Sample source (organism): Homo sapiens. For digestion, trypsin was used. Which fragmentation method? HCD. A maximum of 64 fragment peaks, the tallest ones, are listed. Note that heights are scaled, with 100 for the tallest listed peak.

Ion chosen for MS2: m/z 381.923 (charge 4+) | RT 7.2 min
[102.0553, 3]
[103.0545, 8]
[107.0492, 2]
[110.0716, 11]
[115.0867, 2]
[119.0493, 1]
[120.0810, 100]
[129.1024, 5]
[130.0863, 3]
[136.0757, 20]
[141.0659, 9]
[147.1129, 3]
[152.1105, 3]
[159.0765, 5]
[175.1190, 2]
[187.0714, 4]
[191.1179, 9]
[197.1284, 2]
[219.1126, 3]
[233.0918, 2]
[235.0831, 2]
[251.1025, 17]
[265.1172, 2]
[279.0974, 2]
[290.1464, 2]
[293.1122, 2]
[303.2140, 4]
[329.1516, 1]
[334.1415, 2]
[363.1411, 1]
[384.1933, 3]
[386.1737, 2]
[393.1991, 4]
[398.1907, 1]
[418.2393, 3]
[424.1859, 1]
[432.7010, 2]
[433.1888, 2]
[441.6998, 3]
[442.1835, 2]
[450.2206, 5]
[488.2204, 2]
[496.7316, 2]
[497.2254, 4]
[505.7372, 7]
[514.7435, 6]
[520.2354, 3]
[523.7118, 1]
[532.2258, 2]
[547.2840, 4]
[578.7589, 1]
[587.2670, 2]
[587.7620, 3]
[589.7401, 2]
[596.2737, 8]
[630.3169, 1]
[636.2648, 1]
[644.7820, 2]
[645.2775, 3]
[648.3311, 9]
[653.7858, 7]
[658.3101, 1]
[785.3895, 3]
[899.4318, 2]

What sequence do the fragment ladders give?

The precursor ion at m/z 381.923 carries charge 4+, so its neutral mass is 1523.663 Da.

y series, read from the C-terminus, beginning at water plus a proton (19.018):
y1 147.1129: +128.0951 = K
y2 303.2140: +156.1011 = R
y3 418.2393: +115.0253 = D
y4 547.2840: +129.0447 = E
y5 648.3311: +101.0471 = T
y6 785.3895: +137.0584 = H
y7 899.4318: +114.0423 = N
Gap from the last y ion to MH+: 625.24 = a gap of unknown composition

With a proton (1.007) as the starting point, the b ladder from the N-terminus reads:
b2 219.1126: +218.1053 = possibly A + F (order not shown)
b3 334.1415: +115.0289 = D

Between the cleavages of b 334.1415 and y 899.4318, by the precursor mass: 292.10 = possibly E + Y (order not shown)

The steps fix [218.1053]D[292.10]NHTEDRK, where a mass stands for residues that they leave open.

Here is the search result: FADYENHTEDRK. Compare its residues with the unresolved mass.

218.1053 Da is FA, whose residues add up to 218.106.
292.10 Da is YE, whose residues add up to 292.106.
Total: 1523.664 Da calculated, 1523.663 Da from the precursor.

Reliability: almost certain, 99%
Fragment annotation: 102.0553 Imm-E; 110.0716 Imm-H; 120.0810 Imm-F; 129.1024 y1-H2O; 130.0863 y1-NH3; 136.0757 Imm-Y; 147.1129 y1; 152.1105 y2++; 159.0765 internal AD-CO; 187.0714 internal AD; 191.1179 a2; 219.1126 b2; 251.1025 internal DY-CO; 265.1172 internal YE-CO; 279.0974 internal DY; 293.1122 internal YE; 303.2140 y2; 334.1415 b3; 384.1933 y6-H2O++; 393.1991 y6++; 418.2393 y3; 450.2206 y7++; 505.7372 y8-H2O++; 514.7435 y8++; 547.2840 y4; 587.2670 y9-H2O++; 587.7620 y9-NH3++; 596.2737 y9++; 630.3169 y5-H2O; 644.7820 y10-H2O++; 645.2775 y10-NH3++; 648.3311 y5; 653.7858 y10++; 785.3895 y6; 899.4318 y7